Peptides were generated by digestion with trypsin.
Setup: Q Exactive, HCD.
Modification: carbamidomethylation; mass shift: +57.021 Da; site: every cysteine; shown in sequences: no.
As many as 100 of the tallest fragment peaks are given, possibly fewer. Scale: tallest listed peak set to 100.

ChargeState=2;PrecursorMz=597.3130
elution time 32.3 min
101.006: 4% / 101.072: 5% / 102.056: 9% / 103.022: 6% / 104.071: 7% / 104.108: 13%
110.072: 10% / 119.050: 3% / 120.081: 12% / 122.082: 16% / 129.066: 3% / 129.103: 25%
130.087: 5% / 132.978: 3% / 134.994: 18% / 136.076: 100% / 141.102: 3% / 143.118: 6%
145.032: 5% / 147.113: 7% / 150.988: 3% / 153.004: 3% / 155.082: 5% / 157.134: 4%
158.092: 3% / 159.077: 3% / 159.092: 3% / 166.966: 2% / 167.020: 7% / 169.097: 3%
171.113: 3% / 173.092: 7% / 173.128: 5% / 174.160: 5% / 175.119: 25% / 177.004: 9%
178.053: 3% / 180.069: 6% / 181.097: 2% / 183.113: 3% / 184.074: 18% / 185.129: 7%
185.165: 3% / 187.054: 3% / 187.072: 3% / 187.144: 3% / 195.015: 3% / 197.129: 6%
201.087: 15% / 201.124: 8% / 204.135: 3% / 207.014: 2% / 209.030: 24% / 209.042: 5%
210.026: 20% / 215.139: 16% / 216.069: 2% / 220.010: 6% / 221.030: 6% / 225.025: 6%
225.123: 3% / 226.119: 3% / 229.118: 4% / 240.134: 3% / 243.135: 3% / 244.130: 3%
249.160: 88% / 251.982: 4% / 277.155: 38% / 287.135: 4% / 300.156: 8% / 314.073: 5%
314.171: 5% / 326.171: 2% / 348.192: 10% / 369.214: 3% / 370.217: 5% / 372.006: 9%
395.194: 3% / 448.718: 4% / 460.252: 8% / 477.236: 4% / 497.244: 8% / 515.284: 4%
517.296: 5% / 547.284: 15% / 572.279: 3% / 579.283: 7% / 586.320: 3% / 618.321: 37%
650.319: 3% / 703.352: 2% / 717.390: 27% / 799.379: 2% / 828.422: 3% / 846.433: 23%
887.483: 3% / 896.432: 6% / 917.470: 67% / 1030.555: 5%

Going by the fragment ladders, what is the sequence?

The 2+ precursor ion, m/z 597.3130, has neutral mass 1192.611 Da.

y series from the C-terminal end, starting value H2O + H+ (19.018):
y1 175.119: +156.101 = R
y ion 460.252: +285.133 = a mass that would fit E + R, or V + W
y ion 547.284: +87.032 = S
y ion 618.321: +71.037 = A
y ion 717.390: +99.069 = V
y ion 846.433: +129.043 = E
y ion 917.470: +71.037 = A
y ion 1030.555: +113.085 = L/I
Mass difference, last y ion to MH+: 163.06 = Y

From the N-terminus, the b series, with one proton (1.007) as its origin:
b2 277.155: +276.148 = a mass that would fit L/I + Y
b3 348.192: +71.037 = A
b4 477.236: +129.044 = E

Together the steps give YLAEVAS(285.133 Da)R, with each open stretch written as its mass. I and L are not distinguished.

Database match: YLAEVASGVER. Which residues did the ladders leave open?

Gap 285.133 -> GVE (285.132)
Peptide mass: 1192.609 Da (calculated).

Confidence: 99%
Fragment annotation: 175.12 is y1, 460.25 is y4, 547.28 is y5, 618.32 is y6, 717.39 is y7, 846.43 is y8, 917.47 is y9, 1030.56 is y10, 277.16 is b2, 348.19 is b3, 477.24 is b4, 158.09 is y1-NH3, 287.14 is y2-NH3, 828.42 is y8-H2O, 249.16 is a2, 143.12 is internal VA-CO, 157.13 is internal LA-CO, 159.08 is internal AS, 171.11 is internal VA, 173.09 is internal AE-CO, 185.13 is internal LA, 201.09 is internal AE, 201.12 is internal EV-CO, 226.12 is internal SGV-H2O, 229.12 is internal EV, 244.13 is internal SGV, 300.16 is internal AEV, 314.17 is internal LAE, 102.06 is imm. E, 136.08 is imm. Y